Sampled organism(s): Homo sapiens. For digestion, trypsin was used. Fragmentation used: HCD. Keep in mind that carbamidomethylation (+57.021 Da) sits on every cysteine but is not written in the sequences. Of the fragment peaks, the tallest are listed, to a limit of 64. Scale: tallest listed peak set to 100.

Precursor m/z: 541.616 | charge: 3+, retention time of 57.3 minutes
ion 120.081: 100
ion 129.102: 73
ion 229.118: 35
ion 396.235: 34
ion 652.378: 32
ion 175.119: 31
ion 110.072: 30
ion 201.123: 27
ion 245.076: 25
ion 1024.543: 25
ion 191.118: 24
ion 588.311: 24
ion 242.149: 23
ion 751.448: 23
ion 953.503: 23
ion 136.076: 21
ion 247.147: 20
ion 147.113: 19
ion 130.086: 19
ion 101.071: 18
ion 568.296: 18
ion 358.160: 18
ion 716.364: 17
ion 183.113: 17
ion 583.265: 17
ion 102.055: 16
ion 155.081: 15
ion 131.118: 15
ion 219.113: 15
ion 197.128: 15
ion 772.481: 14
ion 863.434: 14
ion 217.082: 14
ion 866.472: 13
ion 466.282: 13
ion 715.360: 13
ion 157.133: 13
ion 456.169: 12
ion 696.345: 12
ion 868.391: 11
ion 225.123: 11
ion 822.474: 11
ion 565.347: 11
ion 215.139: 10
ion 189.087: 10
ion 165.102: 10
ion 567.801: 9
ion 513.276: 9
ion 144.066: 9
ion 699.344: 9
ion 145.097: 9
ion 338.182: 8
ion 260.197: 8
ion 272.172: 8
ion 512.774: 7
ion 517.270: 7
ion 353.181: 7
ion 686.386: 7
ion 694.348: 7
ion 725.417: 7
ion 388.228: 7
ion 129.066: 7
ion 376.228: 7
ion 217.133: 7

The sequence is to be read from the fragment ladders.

Neutral mass 1621.826 Da (precursor m/z 541.616, 3+).

y ladder from the C-terminus, baseline water + proton = 19.018:
y1 175.119: +156.101 = R
y2 338.182: +163.063 = Y
y3 466.282: +128.100 = K
y4 565.347: +99.065 = V
y5 652.378: +87.031 = S
y6 751.448: +99.070 = V
y7 866.472: +115.024 = D
y8 953.503: +87.031 = S
y9 1024.543: +71.040 = A
The whole peptide (MH+) lies 598.29 above the last y ion, matching residues left unassigned

b-ion ladder, read starting at the N-terminus, from a single proton (1.007):
b2 229.118: +228.111 = a gap that may be D + L/I, or E + V, or M + P (this step gives no order)
b3 358.160: +129.042 = E

The complement of y 1024.543 lies 241.14 from b 358.160: a gap that may be L/I + Q (this step gives no order)

Together the steps give <228.111>E<241.14>ASDVSVKYR, with each open stretch written as its mass.

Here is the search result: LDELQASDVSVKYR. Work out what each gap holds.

LD weighs 228.111, for the gap of 228.111.
LQ weighs 241.143, for the gap of 241.14.
Whole peptide: calculated 1621.831 Da, measured 1621.826.

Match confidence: almost certain
Peak identities: 175.119 y1, 338.182 y2, 466.282 y3, 565.347 y4, 652.378 y5, 751.448 y6, 376.228 y6(2+), 866.472 y7, 953.503 y8, 1024.543 y9, 512.774 y9(2+), 229.118 b2, 358.160 b3, 567.801 y10-18(2+), 568.296 y10-17(2+), 201.123 a2, 101.071 imm(Q), 102.055 imm(E), 136.076 imm(Y), 513.276 y9(2+) M+1